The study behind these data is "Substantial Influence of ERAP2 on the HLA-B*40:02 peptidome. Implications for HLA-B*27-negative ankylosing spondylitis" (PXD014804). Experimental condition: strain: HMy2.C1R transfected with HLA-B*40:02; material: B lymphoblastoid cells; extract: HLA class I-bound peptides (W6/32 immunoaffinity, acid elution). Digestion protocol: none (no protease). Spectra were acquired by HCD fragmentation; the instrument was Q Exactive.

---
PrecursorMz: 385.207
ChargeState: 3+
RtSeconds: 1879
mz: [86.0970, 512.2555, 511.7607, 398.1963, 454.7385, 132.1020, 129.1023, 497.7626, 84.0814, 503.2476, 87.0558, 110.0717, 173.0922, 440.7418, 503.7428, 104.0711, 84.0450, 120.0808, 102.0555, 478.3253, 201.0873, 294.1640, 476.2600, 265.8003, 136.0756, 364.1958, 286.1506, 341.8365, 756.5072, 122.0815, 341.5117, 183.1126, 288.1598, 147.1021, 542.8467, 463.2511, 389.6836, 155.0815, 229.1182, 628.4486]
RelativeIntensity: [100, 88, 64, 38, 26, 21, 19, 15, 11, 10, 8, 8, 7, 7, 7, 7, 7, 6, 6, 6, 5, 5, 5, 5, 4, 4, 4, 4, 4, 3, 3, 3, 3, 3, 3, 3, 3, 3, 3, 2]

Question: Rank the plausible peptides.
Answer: REHRSELNL
Estimated probability: 0.99

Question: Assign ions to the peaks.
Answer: immonium E-H2O = 84.0450, immonium L/I = 86.0970, immonium N = 87.0558, immonium E = 102.0555, immonium H = 110.0717, y1 = 132.1020, y2-NH3 = 229.1182, b2 = 286.1506, b6-NH3^2 = 389.6836, b6^2 = 398.1963, b7^2 = 454.7385, b8-NH3^2 = 503.2476, b8^2 = 511.7607

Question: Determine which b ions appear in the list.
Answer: b2, b6, b7 and b8.

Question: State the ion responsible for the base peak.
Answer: That peak, m/z 86.0970, is immonium L/I: the immonium ion of leucine or isoleucine.